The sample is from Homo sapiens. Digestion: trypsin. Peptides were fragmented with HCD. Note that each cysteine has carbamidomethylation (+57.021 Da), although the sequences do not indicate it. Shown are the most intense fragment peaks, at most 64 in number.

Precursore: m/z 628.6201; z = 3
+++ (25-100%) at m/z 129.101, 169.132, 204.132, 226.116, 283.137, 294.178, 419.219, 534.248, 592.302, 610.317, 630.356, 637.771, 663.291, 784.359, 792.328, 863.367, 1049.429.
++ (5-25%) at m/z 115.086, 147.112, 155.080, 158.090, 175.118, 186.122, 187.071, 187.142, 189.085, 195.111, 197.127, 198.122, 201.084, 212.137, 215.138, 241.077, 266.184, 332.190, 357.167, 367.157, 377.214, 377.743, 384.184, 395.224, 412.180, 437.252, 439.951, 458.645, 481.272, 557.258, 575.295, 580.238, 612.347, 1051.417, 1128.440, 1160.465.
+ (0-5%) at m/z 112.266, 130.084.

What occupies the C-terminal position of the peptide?
Lysine, written K.

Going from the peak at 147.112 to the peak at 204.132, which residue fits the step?
The gap comes to 57.020. The residue that fits is glycine (G), residue mass 57.021.

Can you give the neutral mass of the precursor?
Taking the proton mass 1.00728 off the m/z and then multiplying by 3 gives 1882.838 Da.

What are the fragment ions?
y1-H2O 129.101; y1-NH3 130.084; y1 147.112; PV-CO internal 169.132; y2-H2O 186.122; GE internal 187.071; b2 189.085; PP internal 195.111; PV internal 197.127; QP-CO internal 198.122; EA internal 201.084; y2 204.132; QP internal 226.116; PQG internal 283.137; PPV internal 294.178; y3 332.190; PQGE internal 412.180; y4 419.219; y5 534.248; y11-H2O(2+) 580.238; b6-H2O 592.302; b6 610.317; y12(2+) 637.771; y6 663.291; y15(2+) 784.359; y7 792.328; y8 863.367; y10 1049.429; y11-NH3 1160.465

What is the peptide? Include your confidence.
TSQPPVPQGEAEEDSQGK (99%)

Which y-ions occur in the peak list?
y1, y2, y3, y4, y5, y6, y7, y8, y10, y12 and y15.